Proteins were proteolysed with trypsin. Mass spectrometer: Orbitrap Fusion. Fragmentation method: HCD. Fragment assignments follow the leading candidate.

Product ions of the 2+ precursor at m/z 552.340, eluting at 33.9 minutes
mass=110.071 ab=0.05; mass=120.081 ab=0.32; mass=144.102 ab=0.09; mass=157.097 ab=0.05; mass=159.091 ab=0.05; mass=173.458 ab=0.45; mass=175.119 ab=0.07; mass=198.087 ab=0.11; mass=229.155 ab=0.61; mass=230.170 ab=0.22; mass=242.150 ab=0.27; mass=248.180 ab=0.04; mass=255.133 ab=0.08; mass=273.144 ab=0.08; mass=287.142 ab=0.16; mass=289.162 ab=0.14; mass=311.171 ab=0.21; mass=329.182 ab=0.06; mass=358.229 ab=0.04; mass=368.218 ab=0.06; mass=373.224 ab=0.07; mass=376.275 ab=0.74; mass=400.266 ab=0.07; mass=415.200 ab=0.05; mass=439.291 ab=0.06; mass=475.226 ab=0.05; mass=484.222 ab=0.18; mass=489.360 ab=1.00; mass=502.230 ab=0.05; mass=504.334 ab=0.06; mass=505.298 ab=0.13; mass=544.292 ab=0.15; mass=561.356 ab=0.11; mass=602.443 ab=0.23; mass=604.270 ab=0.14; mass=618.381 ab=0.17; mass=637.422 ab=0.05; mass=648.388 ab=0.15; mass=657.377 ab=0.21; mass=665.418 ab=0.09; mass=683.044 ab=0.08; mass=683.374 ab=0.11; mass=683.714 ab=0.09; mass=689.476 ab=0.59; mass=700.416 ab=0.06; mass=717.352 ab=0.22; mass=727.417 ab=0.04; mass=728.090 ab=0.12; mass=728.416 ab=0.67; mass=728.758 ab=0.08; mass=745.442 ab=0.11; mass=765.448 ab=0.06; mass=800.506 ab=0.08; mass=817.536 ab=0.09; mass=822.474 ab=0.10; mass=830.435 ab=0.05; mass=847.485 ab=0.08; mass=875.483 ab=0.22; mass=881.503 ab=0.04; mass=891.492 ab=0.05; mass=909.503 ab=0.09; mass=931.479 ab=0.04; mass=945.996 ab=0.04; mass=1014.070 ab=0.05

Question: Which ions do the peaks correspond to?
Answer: y1 376.275; y2 489.360; y3 602.443; y4 689.476; y5 817.536; b2 287.142; b3 415.200; b4 502.230; y5-17 800.506; y5-18^2+ 400.266; b4-18 484.222; LQS-18 internal 311.171; LQS internal 329.182; tag ion 230.170

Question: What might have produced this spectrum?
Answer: (ac)-MLQSLLK(tmt) [very high]

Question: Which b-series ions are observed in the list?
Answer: b2, b3 and b4.

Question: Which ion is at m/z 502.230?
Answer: Ion: b4. m/z: 502.230. Corresponds to the first 4 residues (MLQS), charge 1+.

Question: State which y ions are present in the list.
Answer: y1, y2, y3, y4 and y5.